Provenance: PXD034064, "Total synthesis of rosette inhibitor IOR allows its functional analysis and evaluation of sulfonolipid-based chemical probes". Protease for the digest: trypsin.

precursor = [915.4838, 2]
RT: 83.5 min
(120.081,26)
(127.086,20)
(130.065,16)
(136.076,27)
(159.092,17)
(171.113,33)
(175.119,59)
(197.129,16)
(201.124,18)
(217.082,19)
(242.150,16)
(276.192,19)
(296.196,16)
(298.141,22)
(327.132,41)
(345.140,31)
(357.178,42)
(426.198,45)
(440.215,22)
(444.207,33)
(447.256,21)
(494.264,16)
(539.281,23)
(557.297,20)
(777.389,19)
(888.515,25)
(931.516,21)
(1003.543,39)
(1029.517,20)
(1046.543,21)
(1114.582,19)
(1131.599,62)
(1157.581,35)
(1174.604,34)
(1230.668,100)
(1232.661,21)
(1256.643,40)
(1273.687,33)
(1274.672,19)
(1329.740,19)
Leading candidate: IGADTVVQDTIEELK(carb)R 40%
Peaks accounted for: 175.119 -> y1 | 931.516 -> y7 | 1046.543 -> y8 | 1174.604 -> y9 | 1273.687 -> y10 | 171.113 -> b2 | 242.150 -> b3 | 357.178 -> b4 | 557.297 -> b6 | 1029.517 -> y8-NH3 | 1157.581 -> y9-NH3 | 1256.643 -> y10-NH3 | 440.215 -> b5-H2O | 539.281 -> b6-H2O | 327.132 -> int(QDT-H2O) | 345.140 -> int(QDT) | 444.207 -> int(VQDT)